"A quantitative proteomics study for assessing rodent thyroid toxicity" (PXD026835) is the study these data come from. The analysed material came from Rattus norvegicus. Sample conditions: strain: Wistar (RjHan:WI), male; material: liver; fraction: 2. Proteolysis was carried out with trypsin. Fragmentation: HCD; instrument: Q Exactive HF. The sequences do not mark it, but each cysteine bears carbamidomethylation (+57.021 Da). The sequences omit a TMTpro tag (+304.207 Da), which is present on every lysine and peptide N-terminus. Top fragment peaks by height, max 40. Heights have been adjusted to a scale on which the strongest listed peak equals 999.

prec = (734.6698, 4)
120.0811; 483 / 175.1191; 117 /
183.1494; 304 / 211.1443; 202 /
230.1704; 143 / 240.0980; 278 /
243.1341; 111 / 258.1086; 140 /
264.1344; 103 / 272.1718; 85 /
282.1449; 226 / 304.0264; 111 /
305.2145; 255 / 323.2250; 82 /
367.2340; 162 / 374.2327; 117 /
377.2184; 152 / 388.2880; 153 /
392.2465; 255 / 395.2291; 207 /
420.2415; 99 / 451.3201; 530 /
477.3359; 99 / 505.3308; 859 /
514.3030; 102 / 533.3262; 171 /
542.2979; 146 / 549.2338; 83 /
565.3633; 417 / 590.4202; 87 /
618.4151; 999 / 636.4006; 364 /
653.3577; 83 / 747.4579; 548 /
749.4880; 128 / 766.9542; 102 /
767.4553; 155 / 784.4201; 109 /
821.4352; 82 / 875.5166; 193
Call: SLIEQCSAPLPPSIFLELANK
Confidence: almost certain
Modifications: only the fixed ones; Molecular formula: C121[13C]14H221N27[15N]4O38S; Theoretical neutral mass: 2934.6386 Da; Mass error: +3.9 ppm; Precursor neutral mass: 2934.650 Da; Residues whose order the peaks leave open: C6-L10, P11-E17
Assigned peaks:
618.42 → b3
505.33 → b2
747.46 → b4
451.32 → y1
120.08 → F immonium
565.36 → y2
636.40 → y3
183.15 → int(PL-CO)
240.10 → int(EQ-H2O)
305.21 → tag ion
392.25 → b1
282.14 → int(PPS)
395.23 → int(LPPS)
211.14 → int(PL)
875.52 → b5
767.46 → y11++ 13C
542.30 → int(PPSIF)
258.11 → int(EQ)
749.49 → y4
243.13 → int(IE)
264.13 → int(PPS-H2O)
766.95 → y11++
477.34 → a2
590.42 → a3